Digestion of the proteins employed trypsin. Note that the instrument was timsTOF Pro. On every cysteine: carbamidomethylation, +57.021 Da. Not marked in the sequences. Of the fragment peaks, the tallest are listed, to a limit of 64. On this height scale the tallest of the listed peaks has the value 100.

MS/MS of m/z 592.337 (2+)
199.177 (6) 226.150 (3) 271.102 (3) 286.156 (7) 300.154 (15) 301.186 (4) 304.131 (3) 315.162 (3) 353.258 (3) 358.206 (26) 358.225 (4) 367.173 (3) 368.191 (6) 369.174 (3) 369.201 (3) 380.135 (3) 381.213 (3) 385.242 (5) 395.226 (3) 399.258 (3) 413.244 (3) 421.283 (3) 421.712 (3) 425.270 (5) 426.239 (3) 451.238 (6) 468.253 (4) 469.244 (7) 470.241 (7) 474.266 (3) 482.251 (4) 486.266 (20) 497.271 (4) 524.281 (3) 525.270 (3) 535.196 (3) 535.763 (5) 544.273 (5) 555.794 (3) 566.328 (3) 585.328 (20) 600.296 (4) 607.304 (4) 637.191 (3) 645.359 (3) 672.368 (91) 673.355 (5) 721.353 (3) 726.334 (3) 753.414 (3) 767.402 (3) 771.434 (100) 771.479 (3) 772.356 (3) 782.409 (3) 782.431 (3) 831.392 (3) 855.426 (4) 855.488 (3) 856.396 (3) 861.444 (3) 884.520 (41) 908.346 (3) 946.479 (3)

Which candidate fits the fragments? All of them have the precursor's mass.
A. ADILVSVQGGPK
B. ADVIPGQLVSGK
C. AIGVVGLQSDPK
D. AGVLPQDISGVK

A
b and y ions matched in the spectrum: 9 for A, 0 for B, 0 for C and 1 for D.

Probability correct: 0.99
Annotated peaks: 301.186 [y3 +GPK] | 358.206 [y4 +G] | 486.266 [y5 +Q] | 585.328 [y6 +V] | 672.368 [y7 +S] | 771.434 [y8 +V] | 884.520 [y9 +L] | 300.154 [b3 +ADI] | 413.244 [b4 +L] | 469.244 [y5-NH3] | 753.414 [y8-H2O] | 395.226 [b4-H2O] | 385.242 [a4] | 399.258 [int. LVSV]